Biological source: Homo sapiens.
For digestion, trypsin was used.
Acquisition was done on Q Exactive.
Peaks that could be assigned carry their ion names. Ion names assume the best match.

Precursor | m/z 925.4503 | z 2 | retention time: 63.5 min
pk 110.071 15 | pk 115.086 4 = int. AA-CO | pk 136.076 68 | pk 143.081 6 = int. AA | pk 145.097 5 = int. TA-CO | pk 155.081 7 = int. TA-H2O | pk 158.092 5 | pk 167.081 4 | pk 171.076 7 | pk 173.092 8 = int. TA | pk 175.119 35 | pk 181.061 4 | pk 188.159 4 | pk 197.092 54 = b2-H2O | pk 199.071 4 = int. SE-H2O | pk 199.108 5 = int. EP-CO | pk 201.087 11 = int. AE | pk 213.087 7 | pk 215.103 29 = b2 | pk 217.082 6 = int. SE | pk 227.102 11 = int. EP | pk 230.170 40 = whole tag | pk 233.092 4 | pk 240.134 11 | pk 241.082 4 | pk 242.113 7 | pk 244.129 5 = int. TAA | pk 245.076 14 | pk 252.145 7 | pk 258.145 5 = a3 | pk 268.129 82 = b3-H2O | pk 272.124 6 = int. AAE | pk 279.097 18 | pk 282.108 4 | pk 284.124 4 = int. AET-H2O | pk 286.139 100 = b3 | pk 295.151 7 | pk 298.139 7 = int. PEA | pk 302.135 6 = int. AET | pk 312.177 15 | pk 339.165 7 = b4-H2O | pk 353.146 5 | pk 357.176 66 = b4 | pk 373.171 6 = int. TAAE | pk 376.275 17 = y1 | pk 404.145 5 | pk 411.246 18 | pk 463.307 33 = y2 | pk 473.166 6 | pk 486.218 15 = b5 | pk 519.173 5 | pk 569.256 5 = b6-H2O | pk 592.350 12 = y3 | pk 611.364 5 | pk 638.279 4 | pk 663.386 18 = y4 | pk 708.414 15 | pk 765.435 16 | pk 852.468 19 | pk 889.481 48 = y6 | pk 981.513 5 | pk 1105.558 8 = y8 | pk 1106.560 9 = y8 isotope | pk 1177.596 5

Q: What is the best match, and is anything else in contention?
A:
* (ac)-ATAAETSASEPEAESK(tmt): secure, 99%

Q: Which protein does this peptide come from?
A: Spliceosome associated factor 3, U4/U6 recycling protein (SART3, Q15020), residues 2 to 17.

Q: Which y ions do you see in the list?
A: y1, y2, y3, y4, y6 and y8.

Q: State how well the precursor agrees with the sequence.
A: The error is +3.7 ppm, given a calculated m/z of 925.4469.